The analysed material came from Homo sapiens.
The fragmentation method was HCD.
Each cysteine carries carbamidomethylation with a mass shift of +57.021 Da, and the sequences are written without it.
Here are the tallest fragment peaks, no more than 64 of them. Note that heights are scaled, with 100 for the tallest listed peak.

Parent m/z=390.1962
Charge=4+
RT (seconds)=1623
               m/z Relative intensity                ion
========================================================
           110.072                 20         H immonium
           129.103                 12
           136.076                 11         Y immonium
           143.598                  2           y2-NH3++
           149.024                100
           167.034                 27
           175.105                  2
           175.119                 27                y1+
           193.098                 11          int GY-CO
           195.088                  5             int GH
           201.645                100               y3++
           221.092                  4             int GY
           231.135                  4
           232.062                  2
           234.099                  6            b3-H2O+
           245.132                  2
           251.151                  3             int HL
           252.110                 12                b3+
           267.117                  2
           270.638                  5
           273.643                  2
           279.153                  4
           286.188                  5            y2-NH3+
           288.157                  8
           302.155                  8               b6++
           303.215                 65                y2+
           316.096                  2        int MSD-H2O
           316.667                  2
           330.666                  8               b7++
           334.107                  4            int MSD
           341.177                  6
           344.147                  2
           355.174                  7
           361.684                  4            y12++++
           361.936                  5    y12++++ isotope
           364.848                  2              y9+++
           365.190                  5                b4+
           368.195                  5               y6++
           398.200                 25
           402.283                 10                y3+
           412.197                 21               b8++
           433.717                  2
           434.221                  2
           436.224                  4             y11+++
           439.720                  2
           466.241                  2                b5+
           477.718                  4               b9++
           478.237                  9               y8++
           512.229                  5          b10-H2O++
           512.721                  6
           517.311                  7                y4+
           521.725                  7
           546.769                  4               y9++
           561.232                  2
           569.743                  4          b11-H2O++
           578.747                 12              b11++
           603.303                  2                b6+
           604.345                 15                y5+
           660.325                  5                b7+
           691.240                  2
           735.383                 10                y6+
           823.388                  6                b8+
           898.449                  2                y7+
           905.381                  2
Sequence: GGHLTHGYMSDVKR - high, 99%
Modifications: none; Calculated monoisotopic mass: 1556.7518 Da; Intensity explained: 65%; Cleavages seen: 12 of 13; Protein match: Serine hydroxymethyltransferase, mitochondrial (SHMT2, P34897); Location: 169-182; Measured neutral mass: 1556.756 Da